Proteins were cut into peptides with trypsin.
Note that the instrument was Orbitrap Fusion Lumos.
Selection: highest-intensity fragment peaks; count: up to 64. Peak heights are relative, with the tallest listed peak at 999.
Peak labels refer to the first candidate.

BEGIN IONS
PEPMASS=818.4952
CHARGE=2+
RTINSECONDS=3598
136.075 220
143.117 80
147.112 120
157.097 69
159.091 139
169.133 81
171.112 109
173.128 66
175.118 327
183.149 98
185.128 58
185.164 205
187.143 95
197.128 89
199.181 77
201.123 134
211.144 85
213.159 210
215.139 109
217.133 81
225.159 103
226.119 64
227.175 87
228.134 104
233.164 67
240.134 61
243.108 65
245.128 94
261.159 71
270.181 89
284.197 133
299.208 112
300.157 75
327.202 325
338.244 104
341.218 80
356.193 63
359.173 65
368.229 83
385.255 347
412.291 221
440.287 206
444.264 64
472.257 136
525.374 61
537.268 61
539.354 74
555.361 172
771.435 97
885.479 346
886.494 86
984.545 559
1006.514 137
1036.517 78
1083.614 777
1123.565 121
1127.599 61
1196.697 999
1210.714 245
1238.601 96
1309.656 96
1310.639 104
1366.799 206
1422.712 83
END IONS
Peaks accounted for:
mz,ion
175.118,y1
385.255,y3
555.361,y5
771.435,y7
885.479,y8
984.545,y9
1083.614,y10
1196.697,y11
1366.799,y13
157.097,b2
270.181,b3
327.202,b4
440.287,b5
368.229,y3-NH3
299.208,a4
412.291,a5
143.117,internal LG-CO
171.112,internal LG
183.149,internal IP-CO
185.164,internal VL-CO
199.181,internal II-CO
211.144,internal IP
213.159,internal VL
227.175,internal II
284.197,internal LGI
300.157,internal EGI
Peptide call: GVLGIIVVNSEGIPIR
How sure: very strong
Mods: none | Formula: C74H130N20O21 | Calculated mass: 1634.9719 Da | Precursor error: +2.4 ppm | Backbone bonds with an ion: 11 of 15